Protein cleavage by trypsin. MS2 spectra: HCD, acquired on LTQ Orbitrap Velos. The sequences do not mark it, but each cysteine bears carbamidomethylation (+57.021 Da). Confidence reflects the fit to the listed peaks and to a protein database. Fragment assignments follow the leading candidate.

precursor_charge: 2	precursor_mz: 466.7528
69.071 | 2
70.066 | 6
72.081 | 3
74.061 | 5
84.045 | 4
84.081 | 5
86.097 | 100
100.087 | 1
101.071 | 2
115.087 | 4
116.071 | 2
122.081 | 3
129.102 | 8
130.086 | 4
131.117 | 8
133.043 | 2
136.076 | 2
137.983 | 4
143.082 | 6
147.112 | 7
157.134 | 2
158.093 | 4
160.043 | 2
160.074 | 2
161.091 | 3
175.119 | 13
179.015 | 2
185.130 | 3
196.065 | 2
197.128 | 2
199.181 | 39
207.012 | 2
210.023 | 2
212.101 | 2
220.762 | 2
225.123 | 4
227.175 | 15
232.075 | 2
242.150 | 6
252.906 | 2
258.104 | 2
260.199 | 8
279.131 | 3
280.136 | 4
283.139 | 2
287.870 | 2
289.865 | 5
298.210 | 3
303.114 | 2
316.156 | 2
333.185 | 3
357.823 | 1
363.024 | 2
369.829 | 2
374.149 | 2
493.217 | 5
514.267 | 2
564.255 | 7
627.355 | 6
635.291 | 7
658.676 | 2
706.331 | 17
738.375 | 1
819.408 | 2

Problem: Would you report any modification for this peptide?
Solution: Modifications to report: none.

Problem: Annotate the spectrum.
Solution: 86.097 (L/I immonium), 199.181 (a2+), 706.331 (y7+), 227.175 (b2+), 175.119 (y1+), 564.255 (y5+), 635.291 (y6+), 143.082 (internal AA), 493.217 (y4+), 115.087 (internal AA-CO), 158.093 (y1-NH3+), 185.130 (internal LA), 298.210 (b3+), 333.185 (y3+), 133.043 (C(cam) immonium), 157.134 (internal LA-CO), 316.156 (y3-NH3+), 232.075 (internal AC), 819.408 (y8+), 374.149 (internal AAAC)

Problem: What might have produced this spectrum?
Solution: ILAAACASR
Est. probability: 0.99
Could also be: none in contention

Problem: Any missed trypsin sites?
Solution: Zero missed sites.